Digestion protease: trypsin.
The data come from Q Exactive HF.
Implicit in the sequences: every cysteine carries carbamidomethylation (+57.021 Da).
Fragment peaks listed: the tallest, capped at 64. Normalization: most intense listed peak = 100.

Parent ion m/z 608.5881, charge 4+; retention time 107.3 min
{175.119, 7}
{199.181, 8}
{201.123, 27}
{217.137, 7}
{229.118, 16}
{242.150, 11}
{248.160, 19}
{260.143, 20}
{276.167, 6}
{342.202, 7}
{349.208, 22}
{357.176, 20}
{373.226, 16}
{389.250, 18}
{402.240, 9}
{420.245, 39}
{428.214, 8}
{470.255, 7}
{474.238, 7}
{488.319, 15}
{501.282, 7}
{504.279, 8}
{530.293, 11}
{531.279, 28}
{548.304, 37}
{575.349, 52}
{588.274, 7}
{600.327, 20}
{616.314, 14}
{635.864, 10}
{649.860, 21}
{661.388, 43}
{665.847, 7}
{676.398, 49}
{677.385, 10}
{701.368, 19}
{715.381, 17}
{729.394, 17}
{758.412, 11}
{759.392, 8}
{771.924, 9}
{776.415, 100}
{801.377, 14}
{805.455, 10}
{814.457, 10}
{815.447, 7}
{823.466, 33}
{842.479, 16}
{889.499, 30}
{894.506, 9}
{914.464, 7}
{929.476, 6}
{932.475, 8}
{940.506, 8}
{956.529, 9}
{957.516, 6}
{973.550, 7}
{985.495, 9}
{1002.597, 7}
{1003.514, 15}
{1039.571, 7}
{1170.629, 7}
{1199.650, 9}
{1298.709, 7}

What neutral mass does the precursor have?
Take the m/z, subtract 1.00728, multiply what remains by 4, and you get 2430.323 Da.

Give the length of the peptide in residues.
Length: 21 residues.

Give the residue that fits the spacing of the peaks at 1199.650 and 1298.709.
Observed 99.059, residue mass 99.068, matched to valine (V).

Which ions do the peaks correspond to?
248.160 is y2 +TK, 349.208 is y3 +T, 420.245 is y4 +A, 548.304 is y5 +Q, 661.388 is y6 +L, 776.415 is y7 +D, 889.499 is y8 +L, 260.143 is b2 +MK, 373.226 is b3 +I, 501.282 is b4 +Q, 616.314 is b5 +D, 729.394 is b6 +L, 842.479 is b7 +L, 956.529 is b8 +N, 1199.650 is b10 +KD, 600.327 is b10^2, 1298.709 is b11 +V, 649.860 is b11^2, 715.381 is b12^2 +M, 771.924 is b13^2 +L, 530.293 is y5-18, 531.279 is y5-17, 759.392 is y7-17, 665.847 is y12-17^2, 957.516 is y17-17^2, 470.255 is b8-17^2, 201.123 is internal DL-28, 229.118 is internal DL, 242.150 is internal IQ, 342.202 is internal DLL, 357.176 is internal IQD, 428.214 is internal DLQA, 474.238 is internal KDVM

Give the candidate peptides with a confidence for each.
MKIQDLLNKDVMLLDLQATTK
Probability correct: 99%
Lower-ranked matches: none
Looks chimeric with: EADIKFDLAFTSVLTR, charge 3, m/z 609.33; its peaks: 175.119 is y1, 276.167 is y2, 389.250 is y3, 488.319 is y4, 575.349 is y5, 676.398 is y6, 823.466 is y7, 894.506 is y8, 932.475 is b8, 1003.514 is b9